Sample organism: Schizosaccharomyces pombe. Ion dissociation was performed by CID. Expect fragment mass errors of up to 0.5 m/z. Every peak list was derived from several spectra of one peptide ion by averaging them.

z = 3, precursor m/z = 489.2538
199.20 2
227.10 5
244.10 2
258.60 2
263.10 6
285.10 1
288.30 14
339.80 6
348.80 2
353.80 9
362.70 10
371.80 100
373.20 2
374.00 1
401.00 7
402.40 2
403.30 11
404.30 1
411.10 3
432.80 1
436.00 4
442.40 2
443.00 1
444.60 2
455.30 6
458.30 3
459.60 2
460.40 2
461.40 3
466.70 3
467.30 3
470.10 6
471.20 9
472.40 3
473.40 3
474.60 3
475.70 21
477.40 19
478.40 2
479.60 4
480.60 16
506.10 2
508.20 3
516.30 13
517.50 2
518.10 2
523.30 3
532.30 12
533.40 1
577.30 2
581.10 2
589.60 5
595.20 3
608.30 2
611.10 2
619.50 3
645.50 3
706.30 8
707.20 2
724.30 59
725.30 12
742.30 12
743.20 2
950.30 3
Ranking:
#1 SQFMTEIINNIR [99%]
Molecular formula: C63H104N18O20S
Matched intensity: 58%
Source protein: ATP-binding cassette transporter abc2 (abc2, Q10185)
Protein positions: 449-460
Stretches of unproven order: S1-T5, I11-R12
Identified fragments:
m/z 288.30: y2
m/z 402.40: y3
m/z 516.30: y4
m/z 742.30: y6
m/z 371.80: y6++
m/z 595.20: b5
m/z 724.30: b6
m/z 362.70: b6++
m/z 475.70: b8++
m/z 706.30: b6-H2O
m/z 353.80: b6-H2O++
m/z 707.20: b6-H2O isotope
m/z 725.30: b6 isotope
m/z 743.20: y6 isotope